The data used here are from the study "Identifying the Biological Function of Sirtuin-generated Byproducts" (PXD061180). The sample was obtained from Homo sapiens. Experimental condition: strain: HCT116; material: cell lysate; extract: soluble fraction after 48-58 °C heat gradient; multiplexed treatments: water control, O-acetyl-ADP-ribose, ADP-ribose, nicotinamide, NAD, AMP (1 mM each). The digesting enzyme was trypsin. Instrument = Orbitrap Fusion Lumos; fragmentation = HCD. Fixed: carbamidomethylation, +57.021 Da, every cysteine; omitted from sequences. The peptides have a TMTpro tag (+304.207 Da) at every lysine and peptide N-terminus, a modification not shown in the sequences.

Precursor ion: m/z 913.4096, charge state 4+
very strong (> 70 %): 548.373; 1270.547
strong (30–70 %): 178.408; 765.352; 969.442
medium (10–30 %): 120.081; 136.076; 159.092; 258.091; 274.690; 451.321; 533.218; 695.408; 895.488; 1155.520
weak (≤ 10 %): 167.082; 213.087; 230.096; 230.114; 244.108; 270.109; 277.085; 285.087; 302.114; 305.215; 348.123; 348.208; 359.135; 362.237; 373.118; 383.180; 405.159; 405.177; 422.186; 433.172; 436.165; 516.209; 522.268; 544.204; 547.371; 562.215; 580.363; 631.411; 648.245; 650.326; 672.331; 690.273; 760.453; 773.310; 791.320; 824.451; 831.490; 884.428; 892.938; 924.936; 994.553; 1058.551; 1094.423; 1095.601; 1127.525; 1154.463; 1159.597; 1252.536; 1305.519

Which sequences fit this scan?
- GCQDFGWDPCFQPDGYEQTYAEM[Oxidation]PK (prob. 0.99)

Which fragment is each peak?
120.081  immonium F
136.076  immonium Y
159.092  immonium W
213.087  int(DP)
230.096  int(PC-CO)
230.114  int(QT)
244.108  int(GW)
258.091  int(PC)
270.109  int(PDG)
274.690  y2++
277.085  int(EM[Oxidation])
302.114  int(WD)
305.215  tag ion
348.123  int(AEM[Oxidation])
348.208  y3++
359.135  int(GWD)
362.237  b1
373.118  int(DPC)
405.159  int(PCF)
433.172  int(PDGY)
436.165  int(CFQ)
451.321  y1
522.268  b2
533.218  int(PCFQ)
548.373  y2
562.215  int(PDGYE)
631.411  y3-CH4SO
650.326  b3
690.273  int(PDGYEQ)
695.408  y3
760.453  y4-CH4SO
765.352  b4
824.451  y4
831.490  y5-CH4SO
892.938  y13-CH4SO++
895.488  y5
924.936  y13++
969.442  b6
994.553  y6-CH4SO
1058.551  y6
1095.601  y7-CH4SO
1127.525  a7
1155.520  b7
1159.597  y7
1252.536  b8-H2O
1270.547  b8

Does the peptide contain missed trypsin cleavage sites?
None.

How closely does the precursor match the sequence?
The computed m/z is 913.4094; the error is therefore +0.2 ppm.

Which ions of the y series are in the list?
y1, y2, y3, y4, y5, y6, y7 and y13.